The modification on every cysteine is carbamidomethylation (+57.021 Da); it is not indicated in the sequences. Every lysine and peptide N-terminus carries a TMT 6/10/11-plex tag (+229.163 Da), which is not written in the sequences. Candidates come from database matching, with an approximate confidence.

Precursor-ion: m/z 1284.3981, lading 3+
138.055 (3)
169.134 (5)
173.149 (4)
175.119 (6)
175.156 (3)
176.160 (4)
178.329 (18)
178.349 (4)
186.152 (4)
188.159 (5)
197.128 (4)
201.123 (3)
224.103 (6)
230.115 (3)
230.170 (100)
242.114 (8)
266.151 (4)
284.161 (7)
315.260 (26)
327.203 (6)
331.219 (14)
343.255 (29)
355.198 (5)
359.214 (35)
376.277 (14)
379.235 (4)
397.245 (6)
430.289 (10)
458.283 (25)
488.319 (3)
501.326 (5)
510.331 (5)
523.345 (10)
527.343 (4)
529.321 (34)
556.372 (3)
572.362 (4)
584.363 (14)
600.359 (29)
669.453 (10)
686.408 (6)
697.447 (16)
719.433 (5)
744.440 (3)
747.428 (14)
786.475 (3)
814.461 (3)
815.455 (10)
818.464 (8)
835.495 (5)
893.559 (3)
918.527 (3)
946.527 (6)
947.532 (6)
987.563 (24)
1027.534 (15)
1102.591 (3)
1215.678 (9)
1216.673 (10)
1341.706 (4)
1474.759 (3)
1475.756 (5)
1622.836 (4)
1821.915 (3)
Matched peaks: 376.277 = y1 +K; 523.345 = y2 +F; 686.408 = y3 +Y; 815.455 = y4 +E; 1027.534 = y6 +PD; 1341.706 = y9 +SNI; 343.255 = b1 +L; 527.343 = b3 +PS; 584.363 = b4 +G; 697.447 = b5 +L; 893.559 = b7 +PV; 315.260 = a1; 556.372 = a4; 669.453 = a5; 224.103 = internal PSG-H2O; 242.114 = internal PSG; 266.151 = internal PVS-H2O; 284.161 = internal PVS; 355.198 = internal PSGL; 397.245 = internal LPVS; 510.331 = internal PVSLL; 230.170 = tag ion
Candidate: LPSGLPVSLLTLYLDNNKISNIPDEYFK [fairly high]
Modified residues: only the fixed ones
Chemical formula: C171[13C]12H291N36[15N]3O50
Precursor mass error: -0.4 ppm
Matched intensity: 47%
Cleavages seen: 11 of 27
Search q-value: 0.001
Taxon: Homo sapiens
Precursor neutral mass: 3850.172 Da
Order not shown by the fragments: P2-S3, P6-V7, S8-I19, S20-I22, P23-D24

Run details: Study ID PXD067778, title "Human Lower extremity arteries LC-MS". The sample was sourced from Homo sapiens. Proteolysis: trypsin. Run on TripleTOF 5600, fragmented with HCD.